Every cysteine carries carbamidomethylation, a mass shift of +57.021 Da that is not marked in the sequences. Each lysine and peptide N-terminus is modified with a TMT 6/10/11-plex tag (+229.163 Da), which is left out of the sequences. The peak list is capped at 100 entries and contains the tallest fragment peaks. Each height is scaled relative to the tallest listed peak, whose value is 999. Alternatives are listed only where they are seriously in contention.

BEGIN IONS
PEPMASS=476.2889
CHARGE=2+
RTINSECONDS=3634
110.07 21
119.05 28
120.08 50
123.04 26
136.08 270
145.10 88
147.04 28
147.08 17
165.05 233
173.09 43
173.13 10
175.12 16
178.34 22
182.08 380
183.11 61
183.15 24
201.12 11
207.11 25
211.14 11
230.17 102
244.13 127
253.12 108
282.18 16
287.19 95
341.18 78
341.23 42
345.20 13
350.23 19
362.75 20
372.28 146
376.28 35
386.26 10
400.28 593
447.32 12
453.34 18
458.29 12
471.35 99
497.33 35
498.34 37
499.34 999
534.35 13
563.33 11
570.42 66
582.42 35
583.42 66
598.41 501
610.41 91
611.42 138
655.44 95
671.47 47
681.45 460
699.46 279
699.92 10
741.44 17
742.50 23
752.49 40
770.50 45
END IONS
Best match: GIVVTAY
How sure: confident, 99%
Mods: only the fixed ones | Formula: C42[13C]4H75N8[15N]O12 | Cleavages seen: 6 of 6 | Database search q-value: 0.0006 | Protein: Aldo-keto reductase family 1 member B1 (AKR1B1, P15121) | Location: 204-210 | Observed mass: 950.563 Da
Annotated peaks: [(182.08, "y1 +Y"), (253.12, "y2 +A"), (287.19, "b1 +G"), (400.28, "b2 +I"), (499.34, "b3 +V"), (598.41, "b4 +V"), (699.46, "b5 +T"), (770.50, "b6 +A"), (681.45, "b5-18"), (752.49, "b6-18"), (372.28, "a2"), (471.35, "a3"), (570.42, "a4"), (671.47, "a5"), (742.50, "a6"), (145.10, "int. TA-28"), (173.09, "int. TA"), (173.13, "int. VT-28"), (183.11, "int. VT-18"), (201.12, "int. VT"), (136.08, "imm Y"), (230.17, "whole tag")]

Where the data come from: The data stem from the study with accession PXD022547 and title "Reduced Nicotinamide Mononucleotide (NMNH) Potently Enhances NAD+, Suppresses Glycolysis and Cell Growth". The biological source of the sample is Homo sapiens. The sample: material: cultured cells. The proteins had been digested by trypsin. The instrument was Orbitrap Fusion Lumos, and the fragmentation method was HCD.